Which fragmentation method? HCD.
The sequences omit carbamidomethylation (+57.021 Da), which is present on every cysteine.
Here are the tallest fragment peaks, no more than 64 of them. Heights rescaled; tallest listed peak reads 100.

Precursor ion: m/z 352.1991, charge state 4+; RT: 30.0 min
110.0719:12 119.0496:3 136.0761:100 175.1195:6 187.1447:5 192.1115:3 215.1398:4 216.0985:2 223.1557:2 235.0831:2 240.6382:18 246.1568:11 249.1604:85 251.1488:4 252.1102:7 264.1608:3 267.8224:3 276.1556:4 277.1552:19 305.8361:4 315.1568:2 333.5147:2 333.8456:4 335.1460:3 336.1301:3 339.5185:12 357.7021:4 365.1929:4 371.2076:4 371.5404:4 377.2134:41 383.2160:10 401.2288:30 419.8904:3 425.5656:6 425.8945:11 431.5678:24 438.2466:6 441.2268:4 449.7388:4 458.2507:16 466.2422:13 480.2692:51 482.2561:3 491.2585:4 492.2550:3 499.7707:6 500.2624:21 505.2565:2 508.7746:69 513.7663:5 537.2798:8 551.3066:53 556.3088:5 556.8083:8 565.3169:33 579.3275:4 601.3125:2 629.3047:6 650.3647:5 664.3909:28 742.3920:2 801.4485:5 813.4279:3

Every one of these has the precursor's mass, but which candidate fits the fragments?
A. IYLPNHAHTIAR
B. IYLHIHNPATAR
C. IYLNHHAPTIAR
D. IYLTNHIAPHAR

(D)
Ion types: b and y; matched: 8 for A, 8 for B, 9 for C and 21 for D.

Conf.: 0.99
Labelled peaks: 110.0719 imm H, 136.0761 imm Y, 175.1195 y1, 187.1447 int(LT-CO), 192.1115 y3²⁺, 215.1398 int(LT), 216.0985 int(TN), 223.1557 int(HI-CO), 240.6382 y4²⁺, 246.1568 y2, 249.1604 a2, 251.1488 int(HI), 252.1102 int(NH), 267.8224 y7³⁺, 276.1556 y5²⁺, 277.1552 b2, 305.8361 y8³⁺, 339.5185 y9³⁺, 365.1929 int(NHI), 377.2134 y10³⁺, 383.2160 y3, 401.2288 y7²⁺, 431.5678 y11³⁺, 449.7388 y8-NH3²⁺, 458.2507 y8²⁺, 466.2422 int(LTNH), 480.2692 y4, 499.7707 y9-H2O²⁺, 500.2624 y9-NH3²⁺, 508.7746 y9²⁺, 551.3066 y5, 556.3088 y10-H2O²⁺, 556.8083 y10-NH3²⁺, 565.3169 y10²⁺, 664.3909 y6, 742.3920 b6, 801.4485 y7